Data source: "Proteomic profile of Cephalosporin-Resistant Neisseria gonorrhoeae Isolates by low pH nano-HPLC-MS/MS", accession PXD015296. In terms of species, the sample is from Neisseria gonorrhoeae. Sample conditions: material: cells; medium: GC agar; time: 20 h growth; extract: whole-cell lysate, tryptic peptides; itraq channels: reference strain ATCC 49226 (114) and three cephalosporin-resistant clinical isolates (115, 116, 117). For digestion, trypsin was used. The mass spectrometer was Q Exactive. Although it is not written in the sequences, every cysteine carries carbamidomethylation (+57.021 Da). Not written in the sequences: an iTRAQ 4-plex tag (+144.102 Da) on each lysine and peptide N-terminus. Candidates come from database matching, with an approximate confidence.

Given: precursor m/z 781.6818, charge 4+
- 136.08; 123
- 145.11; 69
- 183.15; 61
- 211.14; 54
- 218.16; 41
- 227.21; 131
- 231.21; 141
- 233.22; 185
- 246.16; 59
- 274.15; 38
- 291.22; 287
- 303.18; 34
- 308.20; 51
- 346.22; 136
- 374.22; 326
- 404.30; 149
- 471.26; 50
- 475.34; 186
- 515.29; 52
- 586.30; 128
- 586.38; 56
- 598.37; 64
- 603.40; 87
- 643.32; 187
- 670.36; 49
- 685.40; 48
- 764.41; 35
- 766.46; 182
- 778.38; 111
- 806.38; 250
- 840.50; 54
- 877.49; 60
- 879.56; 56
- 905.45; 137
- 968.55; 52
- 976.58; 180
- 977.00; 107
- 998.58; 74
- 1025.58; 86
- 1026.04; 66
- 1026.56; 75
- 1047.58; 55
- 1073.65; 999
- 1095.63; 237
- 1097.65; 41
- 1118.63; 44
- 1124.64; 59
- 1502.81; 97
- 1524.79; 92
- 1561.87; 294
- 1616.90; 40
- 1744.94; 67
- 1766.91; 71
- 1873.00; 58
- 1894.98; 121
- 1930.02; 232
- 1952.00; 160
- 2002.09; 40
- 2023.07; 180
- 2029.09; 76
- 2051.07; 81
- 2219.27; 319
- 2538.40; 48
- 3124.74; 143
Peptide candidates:
1) TGAPDGYVPLKDLEQGVPPLYQAIK plus a sodium ion in place of a proton (+21.982 Da), site not determined, good
Protein: peptidylprolyl isomerase (cbf2, A0A1D3HIX3) | Organism: Neisseria gonorrhoeae
Peaks accounted for:
291.22: y1
404.30: y2
475.34: y3
603.40: y4
766.46: y5
1073.65: y8
2219.27: y17
2538.40: y20
246.16: b1
303.18: b2
374.22: b3
643.32: b6
806.38: b7
905.45: b8
1502.81: b12
1766.91: b14
1894.98: b15
1952.00: b16
2051.07: b17
1026.04: b17(2+)
218.16: a1
346.22: a3
778.38: a7
2023.07: a17
183.15: int. PL-CO
211.14: int. PL
308.20: int. PPL
471.26: int. PPLY
598.37: int. PLKD
670.36: int. PPLYQA
136.08: imm. Y
145.11: intact tag